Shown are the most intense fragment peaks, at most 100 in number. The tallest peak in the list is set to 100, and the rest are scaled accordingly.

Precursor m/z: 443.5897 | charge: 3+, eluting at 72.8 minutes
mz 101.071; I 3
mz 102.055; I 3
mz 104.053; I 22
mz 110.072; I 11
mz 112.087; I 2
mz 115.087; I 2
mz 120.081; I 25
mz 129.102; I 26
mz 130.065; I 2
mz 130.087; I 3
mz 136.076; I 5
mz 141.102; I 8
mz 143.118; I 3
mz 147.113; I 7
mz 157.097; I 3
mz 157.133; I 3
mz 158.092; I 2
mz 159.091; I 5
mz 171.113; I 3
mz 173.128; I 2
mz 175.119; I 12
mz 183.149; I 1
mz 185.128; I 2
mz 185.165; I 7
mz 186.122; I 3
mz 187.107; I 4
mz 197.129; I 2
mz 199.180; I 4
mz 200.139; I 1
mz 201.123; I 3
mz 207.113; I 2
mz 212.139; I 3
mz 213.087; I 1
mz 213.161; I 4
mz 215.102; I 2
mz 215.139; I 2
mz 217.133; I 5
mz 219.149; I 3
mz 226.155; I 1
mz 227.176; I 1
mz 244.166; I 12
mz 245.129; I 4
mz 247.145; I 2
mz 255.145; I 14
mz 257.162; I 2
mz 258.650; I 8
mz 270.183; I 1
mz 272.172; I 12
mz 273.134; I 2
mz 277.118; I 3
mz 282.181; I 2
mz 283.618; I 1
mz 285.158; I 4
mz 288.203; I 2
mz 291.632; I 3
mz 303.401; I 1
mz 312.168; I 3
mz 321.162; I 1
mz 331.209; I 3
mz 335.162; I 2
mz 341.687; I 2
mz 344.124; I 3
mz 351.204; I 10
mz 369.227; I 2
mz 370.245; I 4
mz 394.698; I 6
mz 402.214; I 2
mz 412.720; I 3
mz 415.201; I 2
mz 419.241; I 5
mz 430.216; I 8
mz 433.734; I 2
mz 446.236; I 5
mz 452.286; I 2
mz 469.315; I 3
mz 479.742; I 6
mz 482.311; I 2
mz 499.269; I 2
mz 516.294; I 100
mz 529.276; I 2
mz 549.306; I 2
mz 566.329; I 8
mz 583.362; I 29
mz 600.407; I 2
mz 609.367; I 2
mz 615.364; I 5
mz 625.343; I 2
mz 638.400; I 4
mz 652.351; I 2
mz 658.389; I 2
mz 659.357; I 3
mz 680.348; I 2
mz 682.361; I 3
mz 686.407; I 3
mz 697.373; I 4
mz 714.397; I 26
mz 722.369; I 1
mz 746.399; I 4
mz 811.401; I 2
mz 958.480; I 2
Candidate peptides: {"(cam)-KLAVNMVPFPR": "moderate, 70%"}
Marked peaks:
175.119: y1
272.172: y2
419.241: y3
516.294: y4
258.650: y4++
615.364: y5
746.399: y6
186.122: b1
370.245: b3
469.315: b4
583.362: b5
714.397: b6
158.092: y1-NH3
255.145: y2-NH3
402.214: y3-NH3
499.269: y4-NH3
282.181: b2-NH3
141.102: b2-H2O++
452.286: b4-NH3
226.155: b4-H2O++
566.329: b5-NH3
697.373: b6-NH3
686.407: a6
143.118: int AV-CO
157.133: int LA-CO
171.113: int AV
185.128: int LA
197.129: int VP
217.133: int PF-CO
245.129: int PF
285.158: int AVN
104.053: immonium M
112.087: immonium R-NH3
120.081: immonium F

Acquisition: Sample: Homo sapiens. The proteins had been digested by trypsin. How were the spectra acquired? On Q Exactive HF, using HCD.